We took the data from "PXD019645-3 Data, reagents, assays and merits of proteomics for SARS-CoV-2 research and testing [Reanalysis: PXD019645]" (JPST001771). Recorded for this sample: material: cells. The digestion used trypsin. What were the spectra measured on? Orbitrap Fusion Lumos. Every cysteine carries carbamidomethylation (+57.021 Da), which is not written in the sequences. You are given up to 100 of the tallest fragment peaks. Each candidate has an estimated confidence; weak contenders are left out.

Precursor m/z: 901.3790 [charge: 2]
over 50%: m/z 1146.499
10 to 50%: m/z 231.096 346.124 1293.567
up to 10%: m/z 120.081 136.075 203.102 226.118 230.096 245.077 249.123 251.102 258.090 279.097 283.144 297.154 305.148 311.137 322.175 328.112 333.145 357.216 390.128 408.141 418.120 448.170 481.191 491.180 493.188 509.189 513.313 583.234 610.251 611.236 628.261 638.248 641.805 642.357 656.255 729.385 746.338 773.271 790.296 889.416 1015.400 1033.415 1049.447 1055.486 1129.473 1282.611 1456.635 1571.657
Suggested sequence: TEDYFPCCSERPQL
Assignment confidence: near certain
Modified residues: only the fixed ones; Elemental formula: C76H112N20O27S2; Calculated monoisotopic mass: 1800.7447 Da; Error: -0.7 ppm; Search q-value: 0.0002; Neutral mass: 1800.743 Da
Annotated peaks:
ion	m/z
y3	357.22
y4	513.31
y5	642.36
y6	729.39
y7	889.42
y8	1049.45
y9	1146.50
y10	1293.57
y11	1456.64
y12	1571.66
b2	231.10
b3	346.12
b4	509.19
b5	656.26
y9-NH3	1129.47
b3-H2O	328.11
b4-H2O	491.18
b5-H2O	638.25
a2	203.10
a4	481.19
a5	628.26
int. PQ	226.12
int. PC-CO	230.10
int. ED	245.08
int. DY-CO	251.10
int. PC	258.09
int. DY	279.10
int. YF-CO	283.14
int. YF	311.14
int. EDY-H2O	390.13
int. EDY	408.14
int. PCC	418.12
int. PCCSER	790.30
F immonium	120.08
Y immonium	136.08